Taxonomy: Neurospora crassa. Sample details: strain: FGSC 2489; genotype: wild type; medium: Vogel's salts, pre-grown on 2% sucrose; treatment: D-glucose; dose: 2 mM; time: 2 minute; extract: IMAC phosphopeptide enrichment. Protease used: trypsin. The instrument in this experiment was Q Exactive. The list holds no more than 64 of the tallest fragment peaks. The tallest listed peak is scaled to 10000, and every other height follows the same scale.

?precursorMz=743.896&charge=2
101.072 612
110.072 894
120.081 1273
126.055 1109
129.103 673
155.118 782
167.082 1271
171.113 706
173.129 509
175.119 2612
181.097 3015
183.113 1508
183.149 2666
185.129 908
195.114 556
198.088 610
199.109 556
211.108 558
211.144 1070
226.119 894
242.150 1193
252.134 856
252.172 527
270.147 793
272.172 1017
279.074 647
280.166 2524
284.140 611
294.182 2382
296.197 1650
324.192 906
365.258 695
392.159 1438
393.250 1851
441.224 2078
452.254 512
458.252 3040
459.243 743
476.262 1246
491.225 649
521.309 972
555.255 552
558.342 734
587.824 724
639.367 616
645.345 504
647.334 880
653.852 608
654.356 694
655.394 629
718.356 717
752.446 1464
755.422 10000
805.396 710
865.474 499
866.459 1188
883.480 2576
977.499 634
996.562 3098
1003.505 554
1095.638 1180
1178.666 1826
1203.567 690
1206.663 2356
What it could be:
  IPT(ph)VLQPSIPWR, 0.99
Elemental formula: C67H108N17O19P | Monoisotopic mass: 1485.7745 Da | Explained intensity: 51% | Cleavages seen: 7 of 11 | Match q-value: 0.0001 | Species: Neurospora crassa | Observed mass: 1485.777 Da
Peak assignments:
ion	m/z
y1	175.119
y3	458.252
y6	755.422
y7	883.480
y8	996.562
y9	1095.638
b2	211.144
b3	392.159
b4	491.225
y3-NH3	441.224
y7-H2O	865.474
y7-NH3	866.459
y10-H3PO4	1178.666
b3-H3PO4	294.182
b4-H3PO4	393.250
a2	183.149
int. QP	226.119
int. LQ	242.150
int. PT(ph)	279.074
int. PW	284.140
immonium Q	101.072